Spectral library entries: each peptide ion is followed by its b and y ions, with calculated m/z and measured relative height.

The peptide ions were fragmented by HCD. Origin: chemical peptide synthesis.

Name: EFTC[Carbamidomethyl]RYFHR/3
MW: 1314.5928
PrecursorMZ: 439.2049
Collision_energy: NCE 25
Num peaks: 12
156.593 2 y2++
175.119 13 y1
230.127 1 y3++
277.118 2 b2
312.178 14 y2
389.709 15 y5++
459.246 10 y3
469.724 50 y6++
520.248 100 y7++
571.248 1 b8++
593.782 13 y8++
622.310 4 y4

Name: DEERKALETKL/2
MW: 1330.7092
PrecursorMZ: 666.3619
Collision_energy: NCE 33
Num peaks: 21
132.102 2 y1
245.077 6 b2
260.197 39 y2
361.245 23 y3
365.180 2 b6++
374.119 2 b3
421.722 4 b7++
479.806 5 y8++
486.243 5 b8++
490.287 4 y4
530.221 9 b4
536.767 12 b9++
544.327 13 y9++
600.815 100 b10++
603.371 2 y5
608.848 13 y10++
658.315 8 b5
729.353 11 b6
842.437 23 b7
971.479 65 b8
1072.527 24 b9

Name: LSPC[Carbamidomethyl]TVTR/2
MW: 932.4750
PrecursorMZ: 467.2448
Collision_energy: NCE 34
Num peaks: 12
175.119 7 y1
201.123 14 b2
276.167 4 y2
318.660 4 y5++
367.187 100 y6++
375.235 8 y3
410.703 5 y7++
458.207 2 b4
476.283 45 y4
636.313 65 y5
733.366 70 y6
820.398 8 y7

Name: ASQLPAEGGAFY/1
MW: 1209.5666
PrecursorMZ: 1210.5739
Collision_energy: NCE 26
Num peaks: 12
287.135 6 b3
400.219 9 b4
497.272 3 b5
568.309 4 b6
643.272 4 y6
697.352 13 b7
754.373 5 b8
811.362 100 y8
882.432 21 b10
924.446 12 y9
1029.500 16 b11
1052.505 2 y10

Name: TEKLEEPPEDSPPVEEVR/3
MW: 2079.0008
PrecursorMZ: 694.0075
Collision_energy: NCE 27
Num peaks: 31
175.119 3 y1
231.098 6 b2
274.187 6 y2
359.193 3 b3
364.701 8 y6++
403.230 2 y3
413.227 100 y7++
414.211 18 b7++
456.743 5 y8++
462.737 4 b8++
472.277 4 b4
527.259 3 b9++
532.273 5 y4
584.772 4 b10++
601.319 7 b5
627.304 6 y11++
628.288 9 b11++
631.341 4 y5
675.830 42 y12++
728.394 55 y6
730.362 36 b6
825.446 44 y7
827.415 11 b7
912.479 13 y8
925.463 2 y16++
1027.505 13 y9
1053.510 4 b9
1156.548 4 y10
1168.537 5 b10
1253.601 4 y11
1255.569 15 b11

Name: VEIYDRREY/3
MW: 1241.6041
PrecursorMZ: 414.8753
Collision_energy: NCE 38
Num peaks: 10
182.081 18 y1
229.118 20 b2
312.167 100 y4++
369.680 58 y5++
451.212 30 y6++
467.225 22 y3
507.754 74 y7++
572.275 79 y8++
623.326 7 y4
738.353 5 y5

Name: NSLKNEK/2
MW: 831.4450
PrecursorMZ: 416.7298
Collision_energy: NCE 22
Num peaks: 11
147.113 31 y1
202.082 52 b2
315.166 17 b3
316.192 3 y5++
359.708 100 y6++
390.198 41 y3
518.293 55 y4
557.304 3 b5
631.377 86 y5
686.347 31 b6
718.409 34 y6

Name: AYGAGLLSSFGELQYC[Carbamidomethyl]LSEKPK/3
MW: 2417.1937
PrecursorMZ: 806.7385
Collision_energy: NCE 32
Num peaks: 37
147.113 6 y1
235.108 59 b2
244.166 57 y2
292.129 100 b3
363.166 9 b4
372.261 26 y3
420.188 9 b5
431.229 9 y7++
501.303 9 y4
533.272 13 b6
576.790 3 y9++
588.335 28 y5
633.332 8 y10++
646.356 4 b7
697.851 3 y11++
701.419 14 y6
726.364 16 y12++
733.388 2 b8
799.898 18 y13++
843.414 25 y14++
861.450 26 y7
886.930 51 y15++
943.472 43 y16++
1000.014 9 y17++
1024.510 38 b11
1028.525 24 y18++
1064.043 6 y19++
1092.554 24 y20++
1136.551 5 b21++
1152.572 27 y9
1265.656 21 y10
1394.698 7 y11
1451.720 24 y12
1598.788 9 y13
1685.820 7 y14
1772.852 7 y15
1885.936 1 y16

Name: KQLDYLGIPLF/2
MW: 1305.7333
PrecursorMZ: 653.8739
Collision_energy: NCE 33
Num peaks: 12
166.086 14 y1
257.161 2 b2
279.170 21 y2
370.245 5 b3
376.223 93 y3
409.724 3 b7++
485.272 5 b4
648.335 6 b5
761.419 10 b6
818.441 53 b7
931.525 100 b8
1141.662 5 b10

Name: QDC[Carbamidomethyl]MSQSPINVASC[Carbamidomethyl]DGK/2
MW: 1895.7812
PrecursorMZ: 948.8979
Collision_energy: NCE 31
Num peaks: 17
147.113 3 y1
204.134 22 y2
244.093 13 b2
319.161 12 y3
404.123 31 b3
479.192 18 y4
535.164 3 b4
566.224 49 y5
622.196 5 b5
637.261 77 y6
736.329 22 y7
850.372 41 y8
1060.509 100 y10
1147.541 62 y11
1275.600 3 y12
1362.632 27 y13
1493.672 5 y14

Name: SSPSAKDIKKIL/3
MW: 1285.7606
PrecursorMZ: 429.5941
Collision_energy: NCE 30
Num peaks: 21
132.102 10 y1
175.071 44 b2
245.186 14 y2
251.192 2 y4++
272.124 1 b3
307.734 73 y5++
365.247 2 y6++
373.281 12 y3
429.295 36 y7++
430.193 2 b5
464.813 12 y8++
501.376 15 y4
508.329 45 y9++
556.856 100 y10++
600.372 4 y11++
614.460 3 y5
673.315 6 b7
729.487 5 y6
857.582 2 y7
928.619 3 y8
1015.651 4 y9

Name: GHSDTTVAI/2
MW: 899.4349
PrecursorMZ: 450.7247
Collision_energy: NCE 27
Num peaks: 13
132.102 93 y1
195.088 10 b2
203.139 100 y2
282.120 9 b3
300.125 2 b6++
302.207 2 y3
349.659 6 b7++
385.177 2 b8++
397.147 7 b4
498.194 9 b5
599.242 68 b6
698.310 84 b7
769.348 47 b8

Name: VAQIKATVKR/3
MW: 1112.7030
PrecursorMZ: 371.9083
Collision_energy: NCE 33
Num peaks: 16
171.113 12 b2
175.119 40 y1
252.169 2 y4++
287.687 3 y5++
299.171 3 b3
303.214 11 y2
351.735 19 y6++
402.282 13 y3
408.277 11 y7++
472.306 3 y8++
503.330 37 y4
507.825 32 y9++
574.367 100 y5
702.462 83 y6
712.435 3 b7
815.546 40 y7